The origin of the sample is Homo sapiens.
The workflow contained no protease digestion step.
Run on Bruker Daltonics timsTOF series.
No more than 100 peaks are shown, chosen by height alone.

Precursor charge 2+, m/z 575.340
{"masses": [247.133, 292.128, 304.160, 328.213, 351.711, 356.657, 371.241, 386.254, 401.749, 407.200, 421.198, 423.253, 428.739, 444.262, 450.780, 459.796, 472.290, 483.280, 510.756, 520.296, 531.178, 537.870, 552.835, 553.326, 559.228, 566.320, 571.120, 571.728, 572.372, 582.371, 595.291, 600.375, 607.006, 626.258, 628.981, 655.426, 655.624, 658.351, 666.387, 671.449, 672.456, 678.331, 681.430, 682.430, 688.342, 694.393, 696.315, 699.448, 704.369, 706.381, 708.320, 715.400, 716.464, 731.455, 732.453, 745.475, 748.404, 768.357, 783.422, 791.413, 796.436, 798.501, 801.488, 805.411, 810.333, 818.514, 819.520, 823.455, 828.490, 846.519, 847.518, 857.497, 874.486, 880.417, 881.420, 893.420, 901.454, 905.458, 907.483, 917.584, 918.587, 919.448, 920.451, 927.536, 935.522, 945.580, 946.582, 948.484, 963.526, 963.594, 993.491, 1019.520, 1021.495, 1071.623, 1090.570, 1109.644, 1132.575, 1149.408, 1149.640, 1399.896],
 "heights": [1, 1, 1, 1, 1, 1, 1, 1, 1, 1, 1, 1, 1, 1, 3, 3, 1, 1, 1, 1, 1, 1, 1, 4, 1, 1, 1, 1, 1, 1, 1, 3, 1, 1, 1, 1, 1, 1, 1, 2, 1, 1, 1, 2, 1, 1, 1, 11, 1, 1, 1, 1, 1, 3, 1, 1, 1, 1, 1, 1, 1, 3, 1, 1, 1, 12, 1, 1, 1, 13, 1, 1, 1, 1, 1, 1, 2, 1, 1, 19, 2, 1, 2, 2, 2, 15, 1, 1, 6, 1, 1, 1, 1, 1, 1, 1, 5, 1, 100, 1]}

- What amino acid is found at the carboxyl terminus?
  Tryptophan, written W.

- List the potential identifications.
  * TIRTKVFVW	high

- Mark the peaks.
  304.160 -> y2, 371.241 -> b3, 386.254 -> internal RTK, 472.290 -> b4, 566.320 -> parent-H2O^2+, 582.371 -> b5-H2O, 600.375 -> b5, 671.449 -> a6, 672.456 -> a6 M+1, 681.430 -> b6-H2O, 682.430 -> b6-NH3, 699.448 -> b6, 818.514 -> a7, 819.520 -> a7 M+1, 828.490 -> b7-H2O, 846.519 -> b7, 847.518 -> b7 M+1, 917.584 -> a8, 918.587 -> a8 M+1, 927.536 -> b8-H2O, 935.522 -> y7, 945.580 -> b8, 946.582 -> b8 M+1